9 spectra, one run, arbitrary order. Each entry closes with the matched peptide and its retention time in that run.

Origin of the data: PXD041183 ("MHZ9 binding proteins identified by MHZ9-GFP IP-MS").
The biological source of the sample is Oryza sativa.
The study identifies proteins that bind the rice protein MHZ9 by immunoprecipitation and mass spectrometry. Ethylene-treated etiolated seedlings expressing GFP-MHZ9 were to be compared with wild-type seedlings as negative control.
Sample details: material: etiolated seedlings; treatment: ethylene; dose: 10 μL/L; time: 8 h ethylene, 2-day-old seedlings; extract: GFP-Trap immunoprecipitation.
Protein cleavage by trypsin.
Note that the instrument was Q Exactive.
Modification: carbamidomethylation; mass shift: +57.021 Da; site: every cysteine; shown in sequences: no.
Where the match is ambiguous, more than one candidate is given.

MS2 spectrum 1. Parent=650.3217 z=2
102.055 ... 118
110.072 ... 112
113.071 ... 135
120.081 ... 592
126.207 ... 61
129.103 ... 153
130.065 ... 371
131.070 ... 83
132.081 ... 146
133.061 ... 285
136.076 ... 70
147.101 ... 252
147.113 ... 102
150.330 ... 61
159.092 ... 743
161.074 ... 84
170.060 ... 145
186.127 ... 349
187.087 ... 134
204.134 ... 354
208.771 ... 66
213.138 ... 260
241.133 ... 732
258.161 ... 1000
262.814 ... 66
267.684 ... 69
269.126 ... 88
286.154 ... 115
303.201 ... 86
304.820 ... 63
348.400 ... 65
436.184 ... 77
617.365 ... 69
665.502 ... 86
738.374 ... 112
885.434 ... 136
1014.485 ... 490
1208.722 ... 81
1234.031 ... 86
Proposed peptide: WVEFSSNFVGK 99%
What each peak is: 102.055 Imm-E, 120.081 Imm-F, 129.103 y1-H2O, 147.113 y1, 159.092 Imm-W, 204.134 y2, 258.161 a2, 286.154 b2, 303.201 y3, 436.184 int(FSSN), 738.374 y7, 885.434 y8, 1014.485 y9
RT: 46.5 min

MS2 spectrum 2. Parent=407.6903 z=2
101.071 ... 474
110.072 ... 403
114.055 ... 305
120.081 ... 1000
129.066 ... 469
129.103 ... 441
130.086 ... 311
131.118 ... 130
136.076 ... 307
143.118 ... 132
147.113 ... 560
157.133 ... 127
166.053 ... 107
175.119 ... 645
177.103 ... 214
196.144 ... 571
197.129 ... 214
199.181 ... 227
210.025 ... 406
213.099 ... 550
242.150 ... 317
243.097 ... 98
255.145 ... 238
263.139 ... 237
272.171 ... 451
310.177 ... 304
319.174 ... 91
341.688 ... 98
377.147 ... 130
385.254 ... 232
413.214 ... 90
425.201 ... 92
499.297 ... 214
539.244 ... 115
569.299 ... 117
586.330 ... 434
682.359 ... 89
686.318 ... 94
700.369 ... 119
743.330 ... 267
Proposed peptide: AGFNDYK 99%
What each peak is: 101.071 a2, 120.081 Imm-F, 129.066 b2, 129.103 y1-H2O, 130.086 y1-NH3, 136.076 Imm-Y, 147.113 y1, 310.177 y2, 377.147 int(FND), 425.201 y3, 539.244 y4, 686.318 y5, 743.330 y6
RT: 20.9 min

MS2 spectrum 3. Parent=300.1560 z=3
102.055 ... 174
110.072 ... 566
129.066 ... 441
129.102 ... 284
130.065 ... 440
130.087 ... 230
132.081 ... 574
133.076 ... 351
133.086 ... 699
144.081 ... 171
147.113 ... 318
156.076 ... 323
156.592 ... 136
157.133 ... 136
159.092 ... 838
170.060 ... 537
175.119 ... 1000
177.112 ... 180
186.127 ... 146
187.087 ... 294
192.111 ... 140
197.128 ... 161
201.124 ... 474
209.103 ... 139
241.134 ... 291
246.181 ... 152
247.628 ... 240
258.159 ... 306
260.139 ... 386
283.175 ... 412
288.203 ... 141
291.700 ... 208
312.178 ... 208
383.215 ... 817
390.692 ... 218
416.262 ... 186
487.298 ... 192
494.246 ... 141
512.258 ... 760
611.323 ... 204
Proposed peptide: TWVEAHR 99%
What each peak is: 102.055 Imm-E, 110.072 Imm-H, 156.592 y2^2+, 159.092 Imm-W, 175.119 y1, 192.111 y3^2+, 209.103 int(AH), 247.628 y4-H2O^2+, 260.139 a2, 312.178 y2, 383.215 y3, 390.692 y6-NH3^2+, 494.246 y4-H2O, 512.258 y4, 611.323 y5
RT: 18.5 min

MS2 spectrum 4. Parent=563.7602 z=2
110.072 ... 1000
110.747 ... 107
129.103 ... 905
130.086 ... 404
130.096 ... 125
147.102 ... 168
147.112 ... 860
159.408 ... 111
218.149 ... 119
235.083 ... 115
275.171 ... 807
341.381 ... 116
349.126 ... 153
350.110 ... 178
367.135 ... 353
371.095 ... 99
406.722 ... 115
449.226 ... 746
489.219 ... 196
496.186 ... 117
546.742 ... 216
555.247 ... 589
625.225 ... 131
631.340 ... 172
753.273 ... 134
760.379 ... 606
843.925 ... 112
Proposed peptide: DNHEEAGVGAK 99%
What each peak is: 110.072 Imm-H, 129.103 y1-H2O, 130.086 y1-NH3, 147.112 y1, 218.149 y2, 275.171 y3, 349.126 b3-H2O, 350.110 b3-NH3, 367.135 b3, 449.226 y9^2+, 496.186 b4, 555.247 p-NH3^2+, 625.225 b5, 631.340 y7, 753.273 b7, 760.379 y8
RT: 9.6 min

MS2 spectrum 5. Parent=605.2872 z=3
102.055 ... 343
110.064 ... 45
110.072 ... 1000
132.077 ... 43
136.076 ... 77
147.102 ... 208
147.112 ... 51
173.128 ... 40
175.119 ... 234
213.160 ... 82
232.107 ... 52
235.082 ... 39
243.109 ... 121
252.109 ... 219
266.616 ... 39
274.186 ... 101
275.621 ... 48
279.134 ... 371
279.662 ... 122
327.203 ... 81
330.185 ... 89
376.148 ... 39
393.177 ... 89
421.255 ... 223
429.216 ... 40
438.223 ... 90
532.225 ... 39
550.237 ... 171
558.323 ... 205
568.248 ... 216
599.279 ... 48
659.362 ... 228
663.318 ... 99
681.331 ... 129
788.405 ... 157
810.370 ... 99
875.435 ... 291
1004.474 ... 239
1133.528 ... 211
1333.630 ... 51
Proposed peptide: HNQTSIEESETHFVR 99%
What each peak is: 102.055 Imm-E, 110.072 Imm-H, 175.119 y1, 232.107 b4-H2O^2+, 235.082 b2-NH3, 243.109 int(NQ), 252.109 b2, 274.186 y2, 275.621 b5-H2O^2+, 279.662 y4^2+, 330.185 y5^2+, 421.255 y3, 429.216 y7-H2O^2+, 438.223 y7^2+, 550.237 b5-H2O, 558.323 y4, 568.248 b5, 599.279 p-H2O^3+, 659.362 y5, 663.318 b6-H2O, 681.331 b6, 788.405 y6, 810.370 b7, 875.435 y7, 1004.474 y8, 1133.528 y9, 1333.630 y11
RT: 26.7 min

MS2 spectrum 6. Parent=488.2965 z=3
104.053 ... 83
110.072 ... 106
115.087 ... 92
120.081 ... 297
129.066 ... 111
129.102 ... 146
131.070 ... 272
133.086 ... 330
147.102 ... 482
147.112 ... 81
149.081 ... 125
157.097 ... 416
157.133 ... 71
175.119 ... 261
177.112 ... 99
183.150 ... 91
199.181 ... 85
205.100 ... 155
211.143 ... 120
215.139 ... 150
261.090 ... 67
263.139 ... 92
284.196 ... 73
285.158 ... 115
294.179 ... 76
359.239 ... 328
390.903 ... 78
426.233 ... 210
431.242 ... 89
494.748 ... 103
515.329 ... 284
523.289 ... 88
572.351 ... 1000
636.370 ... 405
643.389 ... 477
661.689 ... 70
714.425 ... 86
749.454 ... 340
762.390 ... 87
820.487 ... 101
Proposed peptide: LPLPSGALAAGGVALR 99%
What each peak is: 129.066 int(GA), 129.102 int(GV-CO), 157.097 int(GV), 175.119 y1, 183.150 a2, 211.143 b2, 284.196 int(VAL), 285.158 int(AGGV), 359.239 y3, 426.233 int(PSGAL), 515.329 y5, 523.289 int(PLPSGA), 572.351 y6, 636.370 b7, 643.389 y7, 714.425 y8, 749.454 b8, 820.487 b9
RT: 47.5 min

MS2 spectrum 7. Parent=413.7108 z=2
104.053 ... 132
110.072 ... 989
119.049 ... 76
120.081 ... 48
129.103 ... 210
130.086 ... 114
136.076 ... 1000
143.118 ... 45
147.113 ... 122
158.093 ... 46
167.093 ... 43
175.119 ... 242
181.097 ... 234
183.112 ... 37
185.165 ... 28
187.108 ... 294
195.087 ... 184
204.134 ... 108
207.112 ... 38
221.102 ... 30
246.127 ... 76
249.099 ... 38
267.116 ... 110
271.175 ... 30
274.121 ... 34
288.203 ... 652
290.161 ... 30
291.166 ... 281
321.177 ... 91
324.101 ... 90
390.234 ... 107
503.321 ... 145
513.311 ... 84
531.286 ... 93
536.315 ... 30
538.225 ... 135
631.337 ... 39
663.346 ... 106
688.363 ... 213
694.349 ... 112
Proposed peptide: YCIVSGK 99%
What each peak is: 129.103 y1-H2O, 130.086 y1-NH3, 136.076 Imm-Y, 147.113 y1, 187.108 y2-NH3, 204.134 y2, 291.166 y3, 324.101 b2, 390.234 y4, 503.321 y5, 663.346 y6
RT: 21.7 min

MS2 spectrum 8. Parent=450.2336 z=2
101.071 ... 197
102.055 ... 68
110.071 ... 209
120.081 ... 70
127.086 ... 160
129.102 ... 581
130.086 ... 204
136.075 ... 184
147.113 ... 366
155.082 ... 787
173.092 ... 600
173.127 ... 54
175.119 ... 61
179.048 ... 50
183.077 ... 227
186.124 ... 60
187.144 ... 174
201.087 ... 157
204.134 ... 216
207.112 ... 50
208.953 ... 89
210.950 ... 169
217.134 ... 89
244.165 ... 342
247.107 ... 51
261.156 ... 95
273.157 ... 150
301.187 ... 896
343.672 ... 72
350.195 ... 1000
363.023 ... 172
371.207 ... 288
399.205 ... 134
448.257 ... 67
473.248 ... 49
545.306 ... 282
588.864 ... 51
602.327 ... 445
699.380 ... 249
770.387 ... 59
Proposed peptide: EAPGPFPGK 99%
What each peak is: 102.055 a1, 120.081 Imm-F, 127.086 int(PG-CO), 129.102 y1-H2O, 130.086 y1-NH3, 147.113 y1, 155.082 int(PG), 173.092 a2, 183.077 b2-H2O, 186.124 y2-H2O, 201.087 b2, 204.134 y2, 273.157 y5^2+, 301.187 y3, 350.195 y7^2+, 399.205 int(PGPF), 448.257 y4, 545.306 y5, 602.327 y6, 699.380 y7
RT: 23.7 min

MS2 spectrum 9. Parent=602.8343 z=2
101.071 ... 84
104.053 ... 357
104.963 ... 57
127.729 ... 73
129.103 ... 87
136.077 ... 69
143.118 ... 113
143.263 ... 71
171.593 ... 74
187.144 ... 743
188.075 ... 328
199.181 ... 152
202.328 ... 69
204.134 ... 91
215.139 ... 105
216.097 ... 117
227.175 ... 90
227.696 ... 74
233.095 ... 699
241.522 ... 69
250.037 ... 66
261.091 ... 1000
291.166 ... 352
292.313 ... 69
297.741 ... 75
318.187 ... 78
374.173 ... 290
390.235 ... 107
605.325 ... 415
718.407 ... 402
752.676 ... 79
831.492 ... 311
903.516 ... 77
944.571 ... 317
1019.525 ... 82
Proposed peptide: MELLLSQVSGK 99%
What each peak is: 101.071 Imm-Q, 104.053 Imm-M, 129.103 y1-H2O, 199.181 int(LL-CO), 204.134 y2, 216.097 int(SQ), 227.175 int(LL), 233.095 a2, 261.091 b2, 291.166 y3, 374.173 b3, 390.235 y4, 605.325 y6, 718.407 y7, 831.492 y8, 944.571 y9
RT: 45.1 min